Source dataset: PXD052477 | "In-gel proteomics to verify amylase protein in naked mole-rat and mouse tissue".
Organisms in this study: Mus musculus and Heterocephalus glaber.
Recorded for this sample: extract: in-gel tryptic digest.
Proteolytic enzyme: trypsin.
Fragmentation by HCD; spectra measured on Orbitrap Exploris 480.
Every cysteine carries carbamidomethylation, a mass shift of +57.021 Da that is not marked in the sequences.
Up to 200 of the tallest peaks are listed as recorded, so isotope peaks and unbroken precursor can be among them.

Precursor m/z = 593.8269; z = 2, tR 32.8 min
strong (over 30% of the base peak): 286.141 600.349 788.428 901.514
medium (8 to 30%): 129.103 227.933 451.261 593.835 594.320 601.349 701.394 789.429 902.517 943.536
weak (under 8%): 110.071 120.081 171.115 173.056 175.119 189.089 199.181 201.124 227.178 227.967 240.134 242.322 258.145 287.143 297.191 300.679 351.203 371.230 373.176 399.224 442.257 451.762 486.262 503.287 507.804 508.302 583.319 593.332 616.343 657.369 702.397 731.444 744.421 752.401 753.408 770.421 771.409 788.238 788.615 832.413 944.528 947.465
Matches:
* GDIISTPAKER	99%
Modified residues: none; Molecular formula: C50H87N15O18; Calculated mass: 1185.6354 Da; Precursor error: +3.3 ppm; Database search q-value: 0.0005; Observed mass: 1185.639 Da; Order not shown by the fragments: G1-D2, P7-E10
Ion assignments: 173.06 -> b2 | 175.12 -> y1 | 189.09 -> int. ST | 199.18 -> int. II-CO | 201.12 -> int. IS | 227.18 -> int. II | 258.15 -> a3 | 286.14 -> b3 | 287.14 -> b3 iso1 | 297.19 -> int. PAK | 300.68 -> y5^2+ | 351.20 -> y6^2+ | 371.23 -> a4 | 399.22 -> b4 | 442.26 -> y8-H2O^2+ | 451.26 -> y8^2+ | 451.76 -> y8^2+ iso1 | 486.26 -> b5 | 507.80 -> y9^2+ | 508.30 -> y9^2+ iso1 | 583.32 -> y5-NH3 | 600.35 -> y5 | 601.35 -> y5 iso1 | 701.39 -> y6 | 702.40 -> y6 iso1 | 770.42 -> y7-H2O | 771.41 -> y7-NH3 | 788.43 -> y7 | 789.43 -> y7 iso1 | 901.51 -> y8 | 902.52 -> y8 iso1